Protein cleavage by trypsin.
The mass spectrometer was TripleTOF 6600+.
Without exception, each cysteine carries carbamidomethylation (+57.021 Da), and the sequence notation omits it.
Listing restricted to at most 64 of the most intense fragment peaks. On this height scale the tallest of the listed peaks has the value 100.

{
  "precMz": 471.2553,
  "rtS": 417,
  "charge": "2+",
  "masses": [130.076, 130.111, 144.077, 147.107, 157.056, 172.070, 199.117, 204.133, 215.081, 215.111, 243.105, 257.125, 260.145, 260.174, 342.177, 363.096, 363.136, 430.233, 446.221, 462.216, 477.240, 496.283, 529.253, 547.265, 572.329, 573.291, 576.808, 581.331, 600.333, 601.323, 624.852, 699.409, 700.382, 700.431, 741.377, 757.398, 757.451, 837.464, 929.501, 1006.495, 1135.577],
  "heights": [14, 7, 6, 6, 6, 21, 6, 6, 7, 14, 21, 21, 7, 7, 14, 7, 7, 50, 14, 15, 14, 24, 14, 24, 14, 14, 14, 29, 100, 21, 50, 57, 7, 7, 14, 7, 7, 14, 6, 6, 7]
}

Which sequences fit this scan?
{"NGAVAVPEGK": 0.99}

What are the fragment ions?
mz,ion
144.077,a2
172.070,b2
204.133,y2
215.111,a3
243.105,b3
342.177,b4
430.233,y4
600.333,y6
699.409,y7

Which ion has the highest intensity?
m/z 600.333 is assigned as y6, that is, the last 6 residues (AVPEGK), charge 1+.

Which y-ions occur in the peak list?
y2, y4, y6 and y7.

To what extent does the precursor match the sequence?
Calculated m/z 471.2562 implies an error of -1.9 ppm.